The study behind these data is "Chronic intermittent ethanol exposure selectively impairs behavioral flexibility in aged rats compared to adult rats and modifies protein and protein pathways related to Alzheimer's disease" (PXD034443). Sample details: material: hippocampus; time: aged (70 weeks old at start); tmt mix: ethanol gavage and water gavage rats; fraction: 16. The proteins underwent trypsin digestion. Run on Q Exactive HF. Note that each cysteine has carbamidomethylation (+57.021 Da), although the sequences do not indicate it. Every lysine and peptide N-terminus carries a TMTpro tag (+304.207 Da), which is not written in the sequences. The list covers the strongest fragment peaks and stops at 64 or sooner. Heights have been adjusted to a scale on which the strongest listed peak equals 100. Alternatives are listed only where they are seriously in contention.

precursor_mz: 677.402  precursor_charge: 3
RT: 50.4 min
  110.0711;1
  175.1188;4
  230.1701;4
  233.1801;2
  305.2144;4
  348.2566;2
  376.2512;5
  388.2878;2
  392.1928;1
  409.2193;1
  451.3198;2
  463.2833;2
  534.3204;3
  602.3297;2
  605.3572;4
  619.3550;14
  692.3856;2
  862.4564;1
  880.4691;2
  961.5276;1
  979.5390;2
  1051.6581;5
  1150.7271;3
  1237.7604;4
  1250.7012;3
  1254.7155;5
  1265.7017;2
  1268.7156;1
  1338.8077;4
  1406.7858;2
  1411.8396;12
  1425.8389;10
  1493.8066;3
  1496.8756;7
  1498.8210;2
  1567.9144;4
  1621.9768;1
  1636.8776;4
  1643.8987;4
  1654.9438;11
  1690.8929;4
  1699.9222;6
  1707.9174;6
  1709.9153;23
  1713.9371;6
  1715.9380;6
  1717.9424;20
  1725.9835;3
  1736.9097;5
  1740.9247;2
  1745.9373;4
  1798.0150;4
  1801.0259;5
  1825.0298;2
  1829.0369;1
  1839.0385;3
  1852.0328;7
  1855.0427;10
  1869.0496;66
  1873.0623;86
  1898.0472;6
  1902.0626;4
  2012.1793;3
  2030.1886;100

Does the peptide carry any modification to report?
The answer is no.

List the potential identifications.
ASAASTSVKPIFSR - firm, 99%

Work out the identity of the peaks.
2030.1886 (precursor), 619.3550 (y5), 1411.8396 (b9), 1654.9438 (y13), 1425.8389 (y10), 1496.8756 (y11), 1051.6581 (y6), 376.2512 (b1), 175.1188 (y1), 1237.7604 (y8), 1338.8077 (y9), 1567.9144 (y12), 305.2144 (tag ion), 605.3572 (b4), 534.3204 (b3), 1839.0385 (b13-NH3), 1150.7271 (y7), 692.3856 (b5), 463.2833 (b2), 880.4691 (b7), 602.3297 (y5-NH3), 979.5390 (b8), 348.2566 (a1), 961.5276 (b8-H2O), 1621.9768 (b11), 392.1928 (y3-NH3), 409.2193 (y3), 862.4564 (b7-H2O)